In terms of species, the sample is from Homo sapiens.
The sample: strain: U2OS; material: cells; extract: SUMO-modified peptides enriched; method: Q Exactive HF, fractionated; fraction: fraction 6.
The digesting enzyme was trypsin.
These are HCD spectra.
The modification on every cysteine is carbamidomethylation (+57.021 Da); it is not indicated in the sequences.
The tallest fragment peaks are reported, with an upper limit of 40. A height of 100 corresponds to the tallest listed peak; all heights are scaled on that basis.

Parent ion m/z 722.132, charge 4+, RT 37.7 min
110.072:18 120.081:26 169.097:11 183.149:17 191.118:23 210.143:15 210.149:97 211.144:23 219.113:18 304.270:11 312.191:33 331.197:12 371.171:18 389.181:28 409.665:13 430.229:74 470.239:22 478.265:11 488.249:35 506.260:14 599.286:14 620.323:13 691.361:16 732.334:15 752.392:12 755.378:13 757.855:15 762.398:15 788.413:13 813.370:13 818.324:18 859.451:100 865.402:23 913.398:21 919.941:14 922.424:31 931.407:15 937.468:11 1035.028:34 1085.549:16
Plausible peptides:
- AFSTVPLTPVPRPSDSVSSTPAATSTPSK | 0.90
Mods: none
Theoretical neutral mass: 2884.4818 Da
Share of listed intensity explained: 55%
Protein: Cip1-interacting zinc finger protein (CIZ1, Q9ULV3)
Species: Homo sapiens
Precursor neutral mass: 2884.499 Da
Peak annotations: 331.197 [y3]; 620.323 [y6]; 691.361 [y7]; 762.398 [y8]; 859.451 [y9]; 430.229 [y9^2]; 1035.028 [y21^2]; 1085.549 [y22^2]; 219.113 [b2]; 506.260 [b5]; 389.181 [b4-18]; 488.249 [b5-18]; 191.118 [a2]; 478.265 [a5]; 169.097 [internal PA]; 183.149 [internal PL-28]; 211.144 [internal PL]; 312.191 [internal PLT]; 120.081 [F immonium]